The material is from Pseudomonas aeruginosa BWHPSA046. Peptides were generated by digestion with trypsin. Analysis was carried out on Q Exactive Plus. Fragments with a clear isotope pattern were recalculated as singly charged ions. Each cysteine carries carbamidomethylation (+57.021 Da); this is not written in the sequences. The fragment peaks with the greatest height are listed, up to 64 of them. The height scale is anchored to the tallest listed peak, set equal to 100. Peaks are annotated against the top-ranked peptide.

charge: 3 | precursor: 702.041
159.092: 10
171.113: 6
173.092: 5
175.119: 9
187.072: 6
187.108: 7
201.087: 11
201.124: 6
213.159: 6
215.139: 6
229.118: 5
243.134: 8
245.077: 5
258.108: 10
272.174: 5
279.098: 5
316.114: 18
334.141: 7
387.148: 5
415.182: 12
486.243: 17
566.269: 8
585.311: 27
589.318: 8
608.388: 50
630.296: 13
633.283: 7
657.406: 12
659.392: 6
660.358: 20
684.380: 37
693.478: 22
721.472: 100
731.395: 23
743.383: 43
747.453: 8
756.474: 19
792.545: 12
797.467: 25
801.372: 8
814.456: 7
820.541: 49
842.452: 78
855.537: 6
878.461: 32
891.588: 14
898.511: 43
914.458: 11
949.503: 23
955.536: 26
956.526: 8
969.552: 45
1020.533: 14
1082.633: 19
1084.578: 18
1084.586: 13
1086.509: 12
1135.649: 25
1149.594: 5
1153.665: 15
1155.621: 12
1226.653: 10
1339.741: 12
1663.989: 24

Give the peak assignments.
mz,ion
159.092,imm W
258.108,int AAD
316.114,int ADE
387.148,int AADE
415.182,int ADEV
589.318,y5
630.296,b5
660.358,y6
731.395,y7
743.383,b6
814.456,a7
842.452,b7
878.461,y8
949.503,y9
955.536,b8
1020.533,y10
1084.578,b9
1155.621,b10
1226.653,b11

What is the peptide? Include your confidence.
RAESWIVLEAAFAADEVVK (secure)